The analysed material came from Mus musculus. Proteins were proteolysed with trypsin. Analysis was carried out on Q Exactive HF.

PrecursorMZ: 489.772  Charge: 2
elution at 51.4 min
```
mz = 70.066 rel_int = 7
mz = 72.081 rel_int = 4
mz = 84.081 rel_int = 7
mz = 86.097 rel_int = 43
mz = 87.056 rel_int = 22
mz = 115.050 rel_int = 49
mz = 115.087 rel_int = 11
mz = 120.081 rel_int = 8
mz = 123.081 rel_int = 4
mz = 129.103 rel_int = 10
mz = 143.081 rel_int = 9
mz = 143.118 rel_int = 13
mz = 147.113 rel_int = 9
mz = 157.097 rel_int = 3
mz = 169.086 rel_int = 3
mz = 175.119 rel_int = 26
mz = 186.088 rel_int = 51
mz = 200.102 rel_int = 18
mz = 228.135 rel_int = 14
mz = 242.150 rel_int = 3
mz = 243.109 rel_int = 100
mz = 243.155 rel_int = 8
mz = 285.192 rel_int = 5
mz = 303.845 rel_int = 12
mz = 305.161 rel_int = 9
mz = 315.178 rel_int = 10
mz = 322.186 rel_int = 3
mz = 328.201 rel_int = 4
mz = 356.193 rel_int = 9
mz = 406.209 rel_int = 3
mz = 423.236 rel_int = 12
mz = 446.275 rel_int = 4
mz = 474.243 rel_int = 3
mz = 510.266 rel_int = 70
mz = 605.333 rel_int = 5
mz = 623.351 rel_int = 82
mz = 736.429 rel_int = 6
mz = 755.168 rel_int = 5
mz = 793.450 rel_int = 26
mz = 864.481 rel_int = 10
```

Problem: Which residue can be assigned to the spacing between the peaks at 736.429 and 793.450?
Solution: Difference 57.021, in line with glycine (G) (residue mass 57.021).

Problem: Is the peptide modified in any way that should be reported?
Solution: Yes. Present: carbamylation on the N-terminus.

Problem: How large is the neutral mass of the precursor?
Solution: 977.529 Da, from (m/z − 1.00728) × 2.

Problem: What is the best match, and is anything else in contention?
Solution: (carb)-AAGLLSTFR 0.90

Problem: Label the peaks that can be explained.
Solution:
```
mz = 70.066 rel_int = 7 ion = ?
mz = 72.081 rel_int = 4 ion = ?
mz = 84.081 rel_int = 7 ion = ?
mz = 86.097 rel_int = 43 ion = Imm-L/I
mz = 87.056 rel_int = 22 ion = a1
mz = 115.050 rel_int = 49 ion = b1
mz = 115.087 rel_int = 11 ion = ?
mz = 120.081 rel_int = 8 ion = Imm-F
mz = 123.081 rel_int = 4 ion = ?
mz = 129.103 rel_int = 10 ion = ?
mz = 143.081 rel_int = 9 ion = ?
mz = 143.118 rel_int = 13 ion = ?
mz = 147.113 rel_int = 9 ion = ?
mz = 157.097 rel_int = 3 ion = ?
mz = 169.086 rel_int = 3 ion = ?
mz = 175.119 rel_int = 26 ion = y1
mz = 186.088 rel_int = 51 ion = b2
mz = 200.102 rel_int = 18 ion = ?
mz = 228.135 rel_int = 14 ion = ?
mz = 242.150 rel_int = 3 ion = int AGL
mz = 243.109 rel_int = 100 ion = b3
mz = 243.155 rel_int = 8 ion = ?
mz = 285.192 rel_int = 5 ion = ?
mz = 303.845 rel_int = 12 ion = ?
mz = 305.161 rel_int = 9 ion = y2-NH3
mz = 315.178 rel_int = 10 ion = ?
mz = 322.186 rel_int = 3 ion = y2
mz = 328.201 rel_int = 4 ion = ?
mz = 356.193 rel_int = 9 ion = b4
mz = 406.209 rel_int = 3 ion = y3-NH3
mz = 423.236 rel_int = 12 ion = y3
mz = 446.275 rel_int = 4 ion = ?
mz = 474.243 rel_int = 3 ion = ?
mz = 510.266 rel_int = 70 ion = y4
mz = 605.333 rel_int = 5 ion = ?
mz = 623.351 rel_int = 82 ion = y5
mz = 736.429 rel_int = 6 ion = y6
mz = 755.168 rel_int = 5 ion = ?
mz = 793.450 rel_int = 26 ion = y7
mz = 864.481 rel_int = 10 ion = ?
```

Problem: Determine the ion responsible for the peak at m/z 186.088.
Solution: What appears at m/z 186.088 is b2, namely the first 2 residues (AA), charge 1+.

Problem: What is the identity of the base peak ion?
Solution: m/z 243.109 is b3: the first 3 residues (AAG), charge 1+.

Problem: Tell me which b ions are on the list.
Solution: b1, b2, b3 and b4.

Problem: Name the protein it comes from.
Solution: Collagen alpha-1(XV) chain (Col15a1, O35206), residues 1222 to 1230.